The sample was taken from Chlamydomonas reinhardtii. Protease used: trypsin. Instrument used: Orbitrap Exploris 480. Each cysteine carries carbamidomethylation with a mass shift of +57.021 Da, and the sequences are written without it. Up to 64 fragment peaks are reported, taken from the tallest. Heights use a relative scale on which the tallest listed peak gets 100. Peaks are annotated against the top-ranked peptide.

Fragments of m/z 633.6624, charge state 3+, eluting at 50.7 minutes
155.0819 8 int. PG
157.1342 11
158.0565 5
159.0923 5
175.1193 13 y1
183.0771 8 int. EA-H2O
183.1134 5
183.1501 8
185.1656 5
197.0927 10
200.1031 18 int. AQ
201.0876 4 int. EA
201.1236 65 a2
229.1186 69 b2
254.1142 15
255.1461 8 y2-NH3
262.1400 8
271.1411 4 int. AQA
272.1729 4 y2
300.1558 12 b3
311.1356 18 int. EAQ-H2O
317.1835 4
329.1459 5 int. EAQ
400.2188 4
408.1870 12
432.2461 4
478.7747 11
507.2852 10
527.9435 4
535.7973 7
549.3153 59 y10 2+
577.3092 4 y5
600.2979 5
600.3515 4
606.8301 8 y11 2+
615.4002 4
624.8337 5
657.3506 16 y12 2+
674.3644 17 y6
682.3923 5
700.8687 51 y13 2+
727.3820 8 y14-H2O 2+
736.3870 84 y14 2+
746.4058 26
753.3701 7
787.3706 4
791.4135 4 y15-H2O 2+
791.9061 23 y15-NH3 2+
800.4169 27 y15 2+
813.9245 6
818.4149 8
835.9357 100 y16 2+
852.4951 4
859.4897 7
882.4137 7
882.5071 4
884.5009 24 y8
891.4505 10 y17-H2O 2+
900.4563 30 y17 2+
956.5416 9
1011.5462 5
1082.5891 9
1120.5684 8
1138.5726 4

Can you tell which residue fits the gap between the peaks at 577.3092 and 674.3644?
The gap comes to 97.0552. The residue that fits is proline (P), residue mass 97.0528.

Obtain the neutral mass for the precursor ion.
1897.965 Da, from (m/z − 1.00728) × 3.

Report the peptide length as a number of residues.
Residues: 18.

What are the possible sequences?
VEAQASTDGRPLPGFTPR
Posterior probability: 0.99

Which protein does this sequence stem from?
Plastid lipid-associated protein/fibrillin conserved domain-containing protein (CHLRE_03g176350v5, A0A2K3DXF5), residues 175 to 192.

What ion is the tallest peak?
You are looking at y16 2+ at m/z 835.9357, which corresponds to the last 16 residues (AQASTDGRPLPGFTPR), charge 2+.

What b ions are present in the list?
b2 and b3.

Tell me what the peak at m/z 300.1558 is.
What appears at m/z 300.1558 is b3, namely the first 3 residues (VEA), charge 1+.